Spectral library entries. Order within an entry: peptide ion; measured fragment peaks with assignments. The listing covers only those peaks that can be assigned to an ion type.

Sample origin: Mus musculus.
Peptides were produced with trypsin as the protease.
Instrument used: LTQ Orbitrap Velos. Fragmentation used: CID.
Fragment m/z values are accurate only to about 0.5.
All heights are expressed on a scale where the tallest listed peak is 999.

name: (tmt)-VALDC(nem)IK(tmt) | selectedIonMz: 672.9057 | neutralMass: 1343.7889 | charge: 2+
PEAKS
301.2(162) "a1";329.2(280) "b1";
376.3(351) "y1";400.3(241) "b2";
489.3(170) "y2";513.4(131) "b3";
628.4(999) "b4";629.4(107) "b4 iso1";
663.9(391) "parent-H2O 2+";717.4(987) "y3";
718.3(111) "y3 iso1";832.5(342) "y4";
856.4(306) "b5";945.5(263) "y5";
969.5(149) "b6";1016.5(759) "y6";
1017.6(126) "y6 iso1"
$$$$
Confidence in the match: 99%